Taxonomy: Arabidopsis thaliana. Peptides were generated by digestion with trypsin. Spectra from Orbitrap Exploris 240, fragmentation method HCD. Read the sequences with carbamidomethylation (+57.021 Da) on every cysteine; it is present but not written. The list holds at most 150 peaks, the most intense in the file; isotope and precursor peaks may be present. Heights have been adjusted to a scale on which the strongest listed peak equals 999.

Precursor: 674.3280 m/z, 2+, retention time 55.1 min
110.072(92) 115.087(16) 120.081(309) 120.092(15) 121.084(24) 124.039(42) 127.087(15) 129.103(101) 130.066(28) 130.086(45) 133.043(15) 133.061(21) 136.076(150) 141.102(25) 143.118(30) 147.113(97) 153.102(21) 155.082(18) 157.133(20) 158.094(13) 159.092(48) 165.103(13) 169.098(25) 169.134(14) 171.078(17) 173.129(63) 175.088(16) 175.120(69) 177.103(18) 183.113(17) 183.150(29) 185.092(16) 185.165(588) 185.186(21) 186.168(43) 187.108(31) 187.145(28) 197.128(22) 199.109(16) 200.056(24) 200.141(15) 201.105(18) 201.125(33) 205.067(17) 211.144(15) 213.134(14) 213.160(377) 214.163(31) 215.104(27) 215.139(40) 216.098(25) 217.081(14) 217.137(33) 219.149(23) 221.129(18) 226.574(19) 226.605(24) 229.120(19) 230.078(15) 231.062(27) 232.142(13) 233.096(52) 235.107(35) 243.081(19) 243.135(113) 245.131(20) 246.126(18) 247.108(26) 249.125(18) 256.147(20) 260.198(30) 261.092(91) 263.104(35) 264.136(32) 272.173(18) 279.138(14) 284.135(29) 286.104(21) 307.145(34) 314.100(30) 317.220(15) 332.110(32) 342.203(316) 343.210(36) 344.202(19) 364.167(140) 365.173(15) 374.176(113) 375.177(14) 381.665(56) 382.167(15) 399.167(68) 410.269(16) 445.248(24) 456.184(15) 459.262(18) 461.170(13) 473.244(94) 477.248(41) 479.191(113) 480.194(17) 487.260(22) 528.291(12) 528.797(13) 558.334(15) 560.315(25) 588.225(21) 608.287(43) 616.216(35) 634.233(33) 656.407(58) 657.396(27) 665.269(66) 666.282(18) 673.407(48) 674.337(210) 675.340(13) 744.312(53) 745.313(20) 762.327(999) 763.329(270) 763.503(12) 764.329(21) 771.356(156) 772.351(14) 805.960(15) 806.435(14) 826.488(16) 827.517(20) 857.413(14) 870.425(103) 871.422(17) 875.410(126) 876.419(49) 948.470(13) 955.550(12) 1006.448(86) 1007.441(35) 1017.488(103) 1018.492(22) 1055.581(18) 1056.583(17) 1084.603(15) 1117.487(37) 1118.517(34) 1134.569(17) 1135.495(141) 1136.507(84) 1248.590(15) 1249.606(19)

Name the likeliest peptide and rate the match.
VLEMIPWDGCK
Confidence in the match: near certain
Runners-up: n/a

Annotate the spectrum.
m/z 147.113: y1
m/z 307.145: y2
m/z 364.167: y3
m/z 479.191: y4
m/z 665.269: y5
m/z 762.327: y6
m/z 381.665: y6 2+
m/z 875.410: y7
m/z 1006.448: y8
m/z 1135.495: y9
m/z 1248.590: y10
m/z 213.160: b2
m/z 342.203: b3
m/z 473.244: b4
m/z 129.103: y1-H2O
m/z 130.086: y1-NH3
m/z 744.312: y6-H2O
m/z 1117.487: y9-H2O
m/z 185.165: a2
m/z 445.248: a4
m/z 183.150: int(IP-CO)
m/z 211.144: int(IP)
m/z 215.139: int(LE-CO)
m/z 217.137: int(MI-CO)
m/z 233.096: int(EM-CO)
m/z 243.081: int(EM-H2O)
m/z 243.135: int(LE)
m/z 245.131: int(MI)
m/z 261.092: int(EM)
m/z 374.176: int(LEM)
m/z 399.167: int(PWD)
m/z 487.260: int(LEMI)
m/z 616.216: int(PWDGC)
m/z 133.043: immonium C(cam)
m/z 159.092: immonium W
m/z 186.168: a2 M+1
m/z 214.163: b2 M+1
m/z 343.210: b3 M+1
m/z 365.173: y3 M+1
m/z 375.177: int(LEM) M+1
m/z 382.167: y6 2+ M+1
m/z 480.194: y4 M+1
m/z 745.313: y6-H2O M+1
m/z 763.329: y6 M+1
m/z 764.329: y6 M+2
m/z 876.419: y7 M+1
m/z 1136.507: y9 M+1

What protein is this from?
Photosystem I iron-sulfur center (psaC, P62090), residues 25 to 35.

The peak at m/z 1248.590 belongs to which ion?
The ion observed at m/z 1248.590 is y10. It represents the last 10 residues (LEMIPWDGCK), charge 1+.

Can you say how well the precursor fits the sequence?
Taking 674.3254 as the calculated m/z, the error equals +3.8 ppm.